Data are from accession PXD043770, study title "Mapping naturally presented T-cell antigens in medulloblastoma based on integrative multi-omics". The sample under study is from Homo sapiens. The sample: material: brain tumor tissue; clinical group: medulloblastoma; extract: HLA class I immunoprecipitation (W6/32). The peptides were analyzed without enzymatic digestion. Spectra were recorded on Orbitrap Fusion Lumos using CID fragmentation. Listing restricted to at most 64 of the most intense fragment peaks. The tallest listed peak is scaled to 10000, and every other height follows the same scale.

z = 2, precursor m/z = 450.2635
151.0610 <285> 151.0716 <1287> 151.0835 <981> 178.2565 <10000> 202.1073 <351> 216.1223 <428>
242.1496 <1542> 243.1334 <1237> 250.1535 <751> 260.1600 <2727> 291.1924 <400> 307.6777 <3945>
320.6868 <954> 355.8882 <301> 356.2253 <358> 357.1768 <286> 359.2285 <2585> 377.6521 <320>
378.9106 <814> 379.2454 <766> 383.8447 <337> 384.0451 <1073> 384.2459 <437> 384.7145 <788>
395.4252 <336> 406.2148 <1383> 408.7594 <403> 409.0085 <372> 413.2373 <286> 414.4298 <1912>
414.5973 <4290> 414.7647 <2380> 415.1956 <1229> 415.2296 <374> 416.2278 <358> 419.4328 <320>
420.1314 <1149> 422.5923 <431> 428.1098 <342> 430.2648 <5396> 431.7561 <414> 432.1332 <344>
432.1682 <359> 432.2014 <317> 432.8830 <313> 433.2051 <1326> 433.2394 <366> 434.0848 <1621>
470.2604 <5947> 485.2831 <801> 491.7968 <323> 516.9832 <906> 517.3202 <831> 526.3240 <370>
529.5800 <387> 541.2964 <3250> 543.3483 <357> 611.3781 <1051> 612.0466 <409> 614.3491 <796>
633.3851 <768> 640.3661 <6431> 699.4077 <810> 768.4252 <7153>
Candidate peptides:
1) GEGLLAVQI, 0.90
Modifications: none | Precursor mass error: +0.1 ppm | Bonds covered: 5 of 8 | Stretches of unproven order: G1-L4
Fragment annotation: 768.43 = b8, 640.37 = b7, 470.26 = b5, 430.26 = y4, 541.30 = b6, 260.16 = y2, 359.23 = y3, 242.15 = y2-H2O, 243.13 = y2-NH3, 526.32 = y5-NH3, 543.35 = y5, 413.24 = y4-NH3, 357.18 = b4